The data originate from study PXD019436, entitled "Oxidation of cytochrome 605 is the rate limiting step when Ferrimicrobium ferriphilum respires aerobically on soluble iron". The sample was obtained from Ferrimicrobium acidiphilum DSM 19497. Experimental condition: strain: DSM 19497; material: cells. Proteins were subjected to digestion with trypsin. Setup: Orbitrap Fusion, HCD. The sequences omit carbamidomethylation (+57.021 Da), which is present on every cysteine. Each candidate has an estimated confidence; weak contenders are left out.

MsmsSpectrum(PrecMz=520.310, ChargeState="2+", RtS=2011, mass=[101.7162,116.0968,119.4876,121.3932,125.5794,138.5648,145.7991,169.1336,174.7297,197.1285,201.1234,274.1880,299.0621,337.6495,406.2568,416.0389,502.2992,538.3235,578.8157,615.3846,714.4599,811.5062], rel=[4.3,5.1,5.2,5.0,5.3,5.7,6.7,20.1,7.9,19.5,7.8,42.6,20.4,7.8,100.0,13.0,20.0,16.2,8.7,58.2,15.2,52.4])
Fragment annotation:
274.1880,y2 +VR
502.2992,y4 +LD
615.3846,y5 +I
714.4599,y6 +V
811.5062,y7 +P
406.2568,y7++
538.3235,b5
201.1234,a2
169.1336,internal-PV-CO
197.1285,internal-PV
Rank 1: IDPVILDVR, 99%
Modifications: none
Chemical formula: C47H82N12O14
Share of listed intensity explained: 79%
Cleavages seen: 5 of 8
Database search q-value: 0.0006
Organism: Ferrimicrobium acidiphilum
Precursor neutral mass: 1038.605 Da
Cleavage: one end was not made by the enzyme